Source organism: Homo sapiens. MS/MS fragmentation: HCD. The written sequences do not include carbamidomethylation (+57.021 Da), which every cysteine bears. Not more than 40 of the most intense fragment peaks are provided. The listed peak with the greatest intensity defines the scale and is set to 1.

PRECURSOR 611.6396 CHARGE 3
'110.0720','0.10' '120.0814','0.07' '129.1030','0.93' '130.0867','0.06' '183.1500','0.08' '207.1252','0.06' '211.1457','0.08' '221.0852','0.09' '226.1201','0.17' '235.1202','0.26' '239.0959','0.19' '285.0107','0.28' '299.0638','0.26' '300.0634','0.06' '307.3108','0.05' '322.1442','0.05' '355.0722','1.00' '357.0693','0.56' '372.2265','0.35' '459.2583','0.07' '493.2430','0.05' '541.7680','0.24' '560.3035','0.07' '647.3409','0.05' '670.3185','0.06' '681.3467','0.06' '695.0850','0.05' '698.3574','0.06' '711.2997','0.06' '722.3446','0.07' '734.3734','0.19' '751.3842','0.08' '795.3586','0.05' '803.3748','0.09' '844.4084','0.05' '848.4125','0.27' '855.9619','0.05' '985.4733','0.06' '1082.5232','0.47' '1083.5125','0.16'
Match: KVMSSFAPHNSSTSPQK
Assignment confidence: confident
Lower-ranked matches: none
Modified residues: none
Calculated mass: 1831.8887 Da
Error: +4.5 ppm
Protein match: Transcription factor SOX-5 (SOX5, P35711)
Protein's organism: Homo sapiens
Explained peaks:
ion	m/z
y1-H2O+	129.1030
y10+	1082.5232
y3+	372.2265
y8+	848.4125
y10++	541.7680
y7+	734.3734
immonium H	110.0720
y15++	803.3748
b2-NH3+	211.1457
b7+	751.3842
y5+	560.3035
y4+	459.2583
b14-H2O++	722.3446
immonium F	120.0814
y1-NH3+	130.0867
b9++	493.2430
int. SSF	322.1442
y6+	647.3409